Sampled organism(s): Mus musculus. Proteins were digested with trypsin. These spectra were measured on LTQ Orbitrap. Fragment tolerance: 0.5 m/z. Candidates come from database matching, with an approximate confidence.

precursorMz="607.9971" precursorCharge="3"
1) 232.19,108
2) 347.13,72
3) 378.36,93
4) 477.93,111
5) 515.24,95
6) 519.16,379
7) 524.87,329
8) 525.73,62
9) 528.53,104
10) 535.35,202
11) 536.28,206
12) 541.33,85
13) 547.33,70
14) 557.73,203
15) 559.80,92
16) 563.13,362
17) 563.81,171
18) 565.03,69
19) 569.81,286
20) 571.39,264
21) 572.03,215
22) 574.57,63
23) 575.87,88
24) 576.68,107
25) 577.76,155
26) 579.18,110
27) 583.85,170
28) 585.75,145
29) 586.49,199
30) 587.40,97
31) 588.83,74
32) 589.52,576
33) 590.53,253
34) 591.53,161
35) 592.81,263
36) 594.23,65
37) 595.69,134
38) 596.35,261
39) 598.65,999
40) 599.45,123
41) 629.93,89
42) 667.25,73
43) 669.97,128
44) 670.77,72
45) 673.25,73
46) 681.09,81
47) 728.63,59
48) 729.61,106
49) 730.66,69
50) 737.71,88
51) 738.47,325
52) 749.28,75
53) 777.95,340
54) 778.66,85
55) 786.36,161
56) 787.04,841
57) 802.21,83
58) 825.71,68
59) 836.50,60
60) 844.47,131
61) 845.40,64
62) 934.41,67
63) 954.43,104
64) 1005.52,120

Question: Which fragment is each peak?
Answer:
- 378.36: y7^2+
- 669.97: y13^2+
- 787.04: y15^2+ +PH
- 569.81: y16^3+ +K(+6)
- 954.43: b9
- 477.93: b9^2+
- 681.09: b13^2+
- 777.95: y15-H2O^2+
- 836.50: b8-NH3
- 563.13: b11^2+ or y11^2+
- 729.61: b14-H2O^2+ or y14-H2O^2+
- 738.47: y14^2+ or b14^2+

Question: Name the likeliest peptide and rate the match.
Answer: DK(+6)PHVNVGTIGHVDHGK(+6) - 98%

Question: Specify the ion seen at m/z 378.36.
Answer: m/z 378.36 is labelled y7^2+, which refers to the last 7 residues (GHVDHGK), charge 2+.